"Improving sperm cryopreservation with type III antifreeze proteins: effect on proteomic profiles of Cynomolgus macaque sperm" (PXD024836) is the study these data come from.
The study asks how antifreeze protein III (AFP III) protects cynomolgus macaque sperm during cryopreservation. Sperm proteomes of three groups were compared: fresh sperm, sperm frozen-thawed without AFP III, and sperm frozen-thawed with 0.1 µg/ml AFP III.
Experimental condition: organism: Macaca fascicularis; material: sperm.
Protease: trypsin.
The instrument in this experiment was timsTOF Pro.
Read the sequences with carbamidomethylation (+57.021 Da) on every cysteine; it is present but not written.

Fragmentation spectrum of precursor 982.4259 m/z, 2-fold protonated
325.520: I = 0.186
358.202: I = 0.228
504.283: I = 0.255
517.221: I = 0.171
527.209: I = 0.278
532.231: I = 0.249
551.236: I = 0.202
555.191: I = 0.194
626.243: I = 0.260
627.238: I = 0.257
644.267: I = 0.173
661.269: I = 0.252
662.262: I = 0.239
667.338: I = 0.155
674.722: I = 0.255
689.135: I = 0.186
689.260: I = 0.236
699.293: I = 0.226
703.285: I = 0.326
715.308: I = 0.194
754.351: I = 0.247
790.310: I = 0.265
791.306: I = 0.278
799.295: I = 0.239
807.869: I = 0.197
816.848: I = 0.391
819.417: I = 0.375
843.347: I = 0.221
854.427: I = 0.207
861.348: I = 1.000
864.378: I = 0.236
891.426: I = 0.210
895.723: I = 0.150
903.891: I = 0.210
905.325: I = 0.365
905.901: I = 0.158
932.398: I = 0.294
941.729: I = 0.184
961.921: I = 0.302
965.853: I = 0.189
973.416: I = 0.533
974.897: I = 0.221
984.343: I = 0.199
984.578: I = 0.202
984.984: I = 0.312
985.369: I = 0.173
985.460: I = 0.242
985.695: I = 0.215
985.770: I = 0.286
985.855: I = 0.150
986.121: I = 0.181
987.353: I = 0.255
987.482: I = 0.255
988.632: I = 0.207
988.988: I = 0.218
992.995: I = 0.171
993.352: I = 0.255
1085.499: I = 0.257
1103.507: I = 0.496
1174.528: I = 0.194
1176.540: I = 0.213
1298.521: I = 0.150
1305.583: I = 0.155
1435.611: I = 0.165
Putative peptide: TGSSAQEEAPDHSYESLR
Probability correct: 85%
Calculated monoisotopic mass: 1962.8555 Da | Precursor error: -9.3 ppm | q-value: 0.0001 | Peptide ends: one end was not made by the enzyme | Order taken from the database: T1-Q6, P10-D11, E15-R18
Annotation: 358.202 is y3-NH3; 504.283 is y4; 532.231 is b6; 661.269 is b7; 667.338 is y5; 754.351 is y6; 790.310 is b8; 807.869 is y14-NH3 2+; 843.347 is b9-H2O; 861.348 is b9; 891.426 is y7; 973.416 is prec-H2O 2+; 1085.499 is y9-H2O; 1103.507 is y9; 1174.528 is y10